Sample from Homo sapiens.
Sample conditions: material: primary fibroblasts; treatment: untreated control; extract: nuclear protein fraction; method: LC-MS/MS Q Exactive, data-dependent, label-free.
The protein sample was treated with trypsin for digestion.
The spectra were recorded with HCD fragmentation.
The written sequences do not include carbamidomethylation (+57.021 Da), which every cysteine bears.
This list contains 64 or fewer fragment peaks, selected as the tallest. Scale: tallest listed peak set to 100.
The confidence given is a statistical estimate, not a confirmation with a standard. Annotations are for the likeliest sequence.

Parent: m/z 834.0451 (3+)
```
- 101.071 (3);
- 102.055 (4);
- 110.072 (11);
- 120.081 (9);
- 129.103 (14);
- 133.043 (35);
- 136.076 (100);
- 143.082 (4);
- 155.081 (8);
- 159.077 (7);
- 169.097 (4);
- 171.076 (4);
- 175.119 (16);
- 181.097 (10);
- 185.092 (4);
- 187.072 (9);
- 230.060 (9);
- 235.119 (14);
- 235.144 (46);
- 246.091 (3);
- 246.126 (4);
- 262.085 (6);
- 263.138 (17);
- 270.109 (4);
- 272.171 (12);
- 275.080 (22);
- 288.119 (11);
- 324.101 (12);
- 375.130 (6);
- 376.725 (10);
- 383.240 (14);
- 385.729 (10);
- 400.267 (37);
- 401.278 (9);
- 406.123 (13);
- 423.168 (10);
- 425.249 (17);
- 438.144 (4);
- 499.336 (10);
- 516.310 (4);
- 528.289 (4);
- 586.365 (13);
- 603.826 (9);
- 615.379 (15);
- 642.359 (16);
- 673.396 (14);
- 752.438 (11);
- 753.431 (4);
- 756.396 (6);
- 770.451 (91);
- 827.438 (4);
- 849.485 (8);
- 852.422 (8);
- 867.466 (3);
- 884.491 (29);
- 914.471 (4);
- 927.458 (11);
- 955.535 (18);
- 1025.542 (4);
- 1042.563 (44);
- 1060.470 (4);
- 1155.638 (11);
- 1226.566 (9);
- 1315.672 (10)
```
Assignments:
y3+	400.267
y4+	499.336
y5+	586.365
y6+	673.396
y7+	770.451
y7++	385.729
y8+	884.491
y9+	955.535
y10+	1042.563
y11+	1155.638
y12+	1315.672
y16++	852.422
b2+	263.138
b3+	423.168
y1-H2O+	129.103
y3-NH3+	383.240
y7-H2O+	752.438
y7-NH3+	753.431
y7-H2O++	376.725
y8-NH3+	867.466
y10-NH3+	1025.542
a2+	235.144
internal TG	159.077
internal PS	185.092
internal GE	187.072
internal NM	246.091
internal TC	262.085
internal ETG-H2O	270.109
internal CN	275.080
internal ETG	288.119
internal YC	324.101
internal NME	375.130
internal CNM	406.123
internal YCN	438.144
imm E	102.055
imm C(cam)	133.043
imm Y	136.076
Likeliest peptide: VYCNMETGETCISANPSSVPRK
Probability: 0.99
Mods: only the fixed ones
Molecular formula: C102H166N30O37S3
Mass error: -2.3 ppm
Observed mass: 2499.113 Da